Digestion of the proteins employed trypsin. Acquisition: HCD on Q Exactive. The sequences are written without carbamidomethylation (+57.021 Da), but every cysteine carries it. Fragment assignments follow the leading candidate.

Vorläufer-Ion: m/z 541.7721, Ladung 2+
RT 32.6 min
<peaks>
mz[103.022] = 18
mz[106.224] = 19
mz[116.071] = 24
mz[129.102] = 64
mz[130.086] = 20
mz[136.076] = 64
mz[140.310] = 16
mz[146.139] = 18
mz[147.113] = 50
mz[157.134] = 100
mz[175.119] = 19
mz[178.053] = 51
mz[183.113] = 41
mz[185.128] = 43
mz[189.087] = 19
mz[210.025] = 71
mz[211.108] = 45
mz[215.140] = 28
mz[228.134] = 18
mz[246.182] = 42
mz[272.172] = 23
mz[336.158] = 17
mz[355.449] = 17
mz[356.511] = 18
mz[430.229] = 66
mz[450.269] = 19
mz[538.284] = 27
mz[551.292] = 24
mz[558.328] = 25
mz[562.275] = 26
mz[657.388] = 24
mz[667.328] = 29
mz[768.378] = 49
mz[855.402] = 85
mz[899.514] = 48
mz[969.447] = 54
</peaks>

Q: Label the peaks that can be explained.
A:
y1-H2O: 129.102
y1-NH3: 130.086
Y immonium: 136.076
y1: 147.113
b2-NH3: 211.108
b2: 228.134
y2: 246.182
y4: 538.284
y5: 667.328
y6: 768.378
y7: 855.402
y8: 969.447

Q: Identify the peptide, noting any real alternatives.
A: LNSTEYEVK
Est. probability: 99%

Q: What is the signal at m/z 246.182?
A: At m/z 246.182 the ion is y2, which denotes the last 2 residues (VK), charge 1+.